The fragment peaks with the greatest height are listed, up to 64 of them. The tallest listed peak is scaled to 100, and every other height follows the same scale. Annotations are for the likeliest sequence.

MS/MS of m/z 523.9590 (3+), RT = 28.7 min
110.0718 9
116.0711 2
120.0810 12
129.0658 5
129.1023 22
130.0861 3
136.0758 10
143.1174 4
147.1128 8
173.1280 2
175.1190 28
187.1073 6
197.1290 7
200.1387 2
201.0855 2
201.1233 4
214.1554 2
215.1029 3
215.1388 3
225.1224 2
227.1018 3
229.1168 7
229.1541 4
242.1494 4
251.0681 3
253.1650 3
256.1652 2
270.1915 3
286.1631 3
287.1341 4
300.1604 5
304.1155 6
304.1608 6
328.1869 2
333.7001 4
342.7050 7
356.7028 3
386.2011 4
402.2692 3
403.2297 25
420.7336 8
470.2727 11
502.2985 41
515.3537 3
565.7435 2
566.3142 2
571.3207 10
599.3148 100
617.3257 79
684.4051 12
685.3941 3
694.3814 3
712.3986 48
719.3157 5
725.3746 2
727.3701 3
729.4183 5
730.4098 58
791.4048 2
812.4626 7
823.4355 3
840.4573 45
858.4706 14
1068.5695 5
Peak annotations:
y(1) +R: 175.1190
y(2) +E: 304.1608
y(3) +V: 403.2297
y(4) +V: 502.2985
y(5) +D: 617.3257
y(6) +I: 730.4098
y(7) +Q: 858.4706
b(2) +IR: 270.1915
b(4) +AE: 470.2727
b(5) +E: 599.3148
b(5) 2+: 300.1604
b(6) +I: 712.3986
b(6) 2+: 356.7028
b(7) +Q: 840.4573
b(7) 2+: 420.7336
b(9) +ID: 1068.5695
y(2)-NH3: 287.1341
y(3)-NH3: 386.2011
b(2)-NH3: 253.1650
b(6)-H2O: 694.3814
b(7)-NH3: 823.4355
a(5): 571.3207
a(6): 684.4051
a(7): 812.4626
internal DV-CO: 187.1073
internal AE: 201.0855
internal ID-CO: 201.1233
internal IQ-CO: 214.1554
internal DV: 215.1029
internal ID: 229.1168
internal IQ: 242.1494
internal IDV: 328.1869
Suggested sequence: IRAEEIQIDVVER
Assignment confidence: very high
Modified residues: none | Formula: C67H116N20O23 | Precursor error: +1.9 ppm | Matched intensity: 78% | Bonds covered: 10 of 12 | Precursor neutral mass: 1568.855 Da | Order taken from the database: I1-R2, A3-E4

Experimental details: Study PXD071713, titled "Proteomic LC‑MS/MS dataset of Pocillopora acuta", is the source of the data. The sample material stems from Pocillopora acuta. Sample conditions: material: whole larvae (pool of 10); time: planula larva. Cleavage enzyme: trypsin. Spectra were acquired by HCD fragmentation; the instrument was Q Exactive HF.